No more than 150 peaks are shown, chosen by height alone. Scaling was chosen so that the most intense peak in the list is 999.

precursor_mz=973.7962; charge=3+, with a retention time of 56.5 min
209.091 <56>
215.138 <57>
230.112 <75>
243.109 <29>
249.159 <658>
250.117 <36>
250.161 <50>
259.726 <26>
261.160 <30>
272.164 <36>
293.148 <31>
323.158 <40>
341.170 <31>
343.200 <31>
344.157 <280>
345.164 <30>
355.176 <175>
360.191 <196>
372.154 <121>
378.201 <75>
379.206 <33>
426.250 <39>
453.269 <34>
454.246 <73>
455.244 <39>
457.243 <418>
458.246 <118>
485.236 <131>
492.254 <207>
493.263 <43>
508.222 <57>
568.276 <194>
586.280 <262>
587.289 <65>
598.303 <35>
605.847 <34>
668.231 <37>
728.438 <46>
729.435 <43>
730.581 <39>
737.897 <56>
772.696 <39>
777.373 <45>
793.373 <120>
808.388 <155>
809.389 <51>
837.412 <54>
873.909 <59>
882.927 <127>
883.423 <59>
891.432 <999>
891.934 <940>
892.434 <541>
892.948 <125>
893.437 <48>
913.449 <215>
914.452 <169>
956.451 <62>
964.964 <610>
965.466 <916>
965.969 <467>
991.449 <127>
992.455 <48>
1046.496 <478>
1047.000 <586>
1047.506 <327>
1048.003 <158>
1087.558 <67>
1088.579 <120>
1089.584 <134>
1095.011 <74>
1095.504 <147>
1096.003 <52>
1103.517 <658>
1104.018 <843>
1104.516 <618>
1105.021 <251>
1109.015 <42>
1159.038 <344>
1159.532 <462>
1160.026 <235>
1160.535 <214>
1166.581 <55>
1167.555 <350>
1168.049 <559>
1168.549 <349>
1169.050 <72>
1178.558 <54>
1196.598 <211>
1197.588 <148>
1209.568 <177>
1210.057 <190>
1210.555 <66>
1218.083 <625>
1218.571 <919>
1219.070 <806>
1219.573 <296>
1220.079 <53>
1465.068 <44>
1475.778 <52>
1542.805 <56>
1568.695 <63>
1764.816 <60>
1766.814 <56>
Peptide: [Gln->pyro-Glu]-QPYITQNYFPVGTVVEYEC[Carbamidomethyl]RPGYR (prob. 0.90)
Bond coverage: 11 of 23
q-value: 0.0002
Protein match: Complement decay-accelerating factor (CD55, P08174)
Location: 111-134
Precursor neutral mass: 2918.367 Da
Stretches of unproven order: Q1-P2, P10-V11, G12-E18, C19-R20, P21-R24
Matched peaks:
y4	492.25
y6	808.39
y13^2+	793.37
y15^2+	891.43
y16^2+	964.96
y17^2+	1046.50
y18^2+	1103.52
y19^2+	1167.56
b2	209.09
b3	372.15
b4	485.24
b5	586.28
b8	991.45
y13-17	1568.70
y15-17	1764.82
y16-17^2+	956.45
y18-17^2+	1095.01
y19-17^2+	1159.04
y20-17^2+	1209.57
b5-18	568.28
a3	344.16
a4	457.24
int. IT	215.14
int. TQ	230.11
int. QN	243.11
int. YIT-18	360.19
int. YIT	378.20
a3 isotope	345.16
int. YIT isotope	379.21
a4 isotope	458.25
b5 isotope	587.29
y6 isotope	809.39
y15^2+ isotope	891.93
y15^2+ 2nd isotope	892.43
y16^2+ isotope	965.47
y16^2+ 2nd isotope	965.97
b8 isotope	992.46
y17^2+ isotope	1047.00
y17^2+ 2nd isotope	1047.51
y17^2+ 3rd isotope	1048.00
y18-17^2+ isotope	1095.50
y18-17^2+ 2nd isotope	1096.00
y18^2+ isotope	1104.02
y18^2+ 2nd isotope	1104.52
y18^2+ 3rd isotope	1105.02
y19-17^2+ isotope	1159.53
y19-17^2+ 2nd isotope	1160.03
y19-17^2+ 3rd isotope	1160.54
y19^2+ isotope	1168.05
y19^2+ 2nd isotope	1168.55
y19^2+ 3rd isotope	1169.05

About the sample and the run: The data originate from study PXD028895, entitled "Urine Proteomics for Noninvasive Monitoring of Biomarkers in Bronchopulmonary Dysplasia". Organism of origin: Homo sapiens. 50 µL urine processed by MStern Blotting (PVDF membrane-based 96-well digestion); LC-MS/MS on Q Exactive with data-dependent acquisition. Sample conditions: material: urine; time: within 72 hours of birth; extract: MStern Blotting tryptic digest. The enzyme used for digestion was trypsin. Fragmentation was carried out by HCD, with Q Exactive as the instrument.